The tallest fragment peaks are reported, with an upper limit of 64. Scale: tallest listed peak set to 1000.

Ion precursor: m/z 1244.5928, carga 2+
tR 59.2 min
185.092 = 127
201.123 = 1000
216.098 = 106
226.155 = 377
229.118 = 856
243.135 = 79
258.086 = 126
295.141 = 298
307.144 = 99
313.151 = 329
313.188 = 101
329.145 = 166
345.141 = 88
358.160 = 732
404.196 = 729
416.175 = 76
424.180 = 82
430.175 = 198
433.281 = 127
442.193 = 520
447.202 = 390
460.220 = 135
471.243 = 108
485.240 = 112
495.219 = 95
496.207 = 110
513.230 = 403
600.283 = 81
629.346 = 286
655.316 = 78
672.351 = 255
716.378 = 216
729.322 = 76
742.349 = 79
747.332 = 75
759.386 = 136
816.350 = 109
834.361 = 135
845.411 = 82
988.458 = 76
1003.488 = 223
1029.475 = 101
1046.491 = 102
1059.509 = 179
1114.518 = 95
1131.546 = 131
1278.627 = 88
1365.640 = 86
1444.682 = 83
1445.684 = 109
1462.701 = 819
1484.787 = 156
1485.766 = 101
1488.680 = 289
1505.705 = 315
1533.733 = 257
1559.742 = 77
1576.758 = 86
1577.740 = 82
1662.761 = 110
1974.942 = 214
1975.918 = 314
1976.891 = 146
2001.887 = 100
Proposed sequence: unidentified
Precursor neutral mass: 2487.171 Da

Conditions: The sample was prepared from Homo sapiens. Sample conditions: material: cells (anti-HA immunoprecipitate); genotype: HA-iRhom2 wild type; treatment: KRAS G12V expression; medium: DMEM high glucose with 10% FBS; extract: anti-HA pull-down, on-bead tryptic digest. The sample was digested using trypsin. Mass spectrometer Q Exactive, fragmentation HCD.